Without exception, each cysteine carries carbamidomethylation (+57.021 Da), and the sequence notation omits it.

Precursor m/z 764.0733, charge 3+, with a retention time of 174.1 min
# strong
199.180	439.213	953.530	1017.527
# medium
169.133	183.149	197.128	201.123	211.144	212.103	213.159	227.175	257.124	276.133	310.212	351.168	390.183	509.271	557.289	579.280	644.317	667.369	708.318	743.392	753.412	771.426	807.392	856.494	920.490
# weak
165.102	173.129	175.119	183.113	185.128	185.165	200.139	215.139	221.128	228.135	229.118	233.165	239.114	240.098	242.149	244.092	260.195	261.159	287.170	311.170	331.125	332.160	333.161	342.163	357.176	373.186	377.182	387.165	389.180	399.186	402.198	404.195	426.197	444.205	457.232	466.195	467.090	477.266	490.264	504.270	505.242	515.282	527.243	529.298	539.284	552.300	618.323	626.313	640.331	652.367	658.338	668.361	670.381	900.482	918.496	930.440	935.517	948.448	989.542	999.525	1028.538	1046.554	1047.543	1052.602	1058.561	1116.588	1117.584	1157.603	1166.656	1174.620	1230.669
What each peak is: y3 = 351.168; y4 = 466.195; y5 = 579.280; y6 = 708.318; y7 = 807.392; y7(2+) = 404.195; y8 = 920.490; y9 = 1017.527; y9(2+) = 509.271; y10 = 1116.588; b2 = 227.175; b6 = 557.289; b7 = 670.381; b8 = 771.426; b9 = 918.496; b10 = 1046.554; b11 = 1174.620; y3-CH4SO = 287.170; y3-H2O = 333.161; y4-CH4SO = 402.198; y5-CH4SO = 515.282; y7-CH4SO = 743.392; y9-CH4SO = 953.530; y9-H2O = 999.525; y9-CH4SO(2+) = 477.266; y10-CH4SO = 1052.602; b6-H2O = 539.284; b7-H2O = 652.367; b8-H2O = 753.412; b9-H2O = 900.482; b10-H2O = 1028.538; b11-NH3 = 1157.603; a2 = 199.180; a6 = 529.298; GAL internal = 242.149; DGA internal = 244.092; VPL internal = 310.212; SDGA internal = 331.125; DGAL internal = 357.176; TFQ internal = 377.182; VEID internal = 457.232; LTFQ internal = 490.264; TFQQ internal = 505.242; PLVEID internal = 667.369; y10 iso1 = 1117.584
Putative peptide: LLSDGALTFQQVPLVEIDGM(ox)K (near certain)
Modifications: oxidation on M20
Molecular formula: C102H168N24O33S
Theoretical neutral mass: 2289.1926 Da
Precursor error: +2.4 ppm
Matched intensity: 53%
Bond coverage: 14 of 20
Order not fixed by the main ion series: S3-A6, G19-K21

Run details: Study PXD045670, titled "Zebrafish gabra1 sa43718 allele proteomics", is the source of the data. The biological source of the sample is Danio rerio. Recorded for this sample: material: whole brain homogenate. Digestion protease: trypsin. Measured on Q Exactive.